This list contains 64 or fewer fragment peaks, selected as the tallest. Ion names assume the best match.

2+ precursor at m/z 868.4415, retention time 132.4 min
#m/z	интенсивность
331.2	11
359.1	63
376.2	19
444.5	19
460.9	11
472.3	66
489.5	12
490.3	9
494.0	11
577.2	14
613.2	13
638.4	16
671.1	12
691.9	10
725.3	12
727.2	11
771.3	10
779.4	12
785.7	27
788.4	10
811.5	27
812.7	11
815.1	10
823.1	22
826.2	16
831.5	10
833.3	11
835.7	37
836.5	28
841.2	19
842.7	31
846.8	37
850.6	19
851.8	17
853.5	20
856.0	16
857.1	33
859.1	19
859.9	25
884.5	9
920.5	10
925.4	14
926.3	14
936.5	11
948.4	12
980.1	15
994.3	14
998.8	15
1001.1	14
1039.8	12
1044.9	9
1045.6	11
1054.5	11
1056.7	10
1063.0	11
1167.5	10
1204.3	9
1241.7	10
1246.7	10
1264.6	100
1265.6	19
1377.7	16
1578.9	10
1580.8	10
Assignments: [(331.2, "a1+"), (359.1, "b1+"), (472.3, "b2+"), (577.2, "y4-NH3+"), (725.3, "y5+"), (811.5, "b5+"), (812.7, "b5+ 13C"), (826.2, "y6+"), (925.4, "y7+"), (1054.5, "y8+"), (1167.5, "y9+"), (1241.7, "b9+"), (1264.6, "y10+"), (1265.6, "y10+ 13C"), (1377.7, "y11+")]
Call: (+229.16)-ELPIEVTMVC(+57.02)C(+57.02)R
Probability correct: 99%
Close rivals: -
Mods: a TMT 6/10/11-plex tag on the N-terminus, carbamidomethylation on C10 and carbamidomethylation on C11; Monoisotopic mass: 1734.8670 Da; Bond coverage: 8 of 11; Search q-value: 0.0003; Residues whose order the peaks leave open: M8-V9, C10-R12

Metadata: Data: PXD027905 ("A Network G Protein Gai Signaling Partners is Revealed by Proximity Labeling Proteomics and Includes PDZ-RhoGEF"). Sample: Homo sapiens. For digestion, trypsin was used. The instrument in this experiment was Orbitrap Fusion; ions were fragmented by CID. The fragment scans are low resolution (about ±0.5 m/z).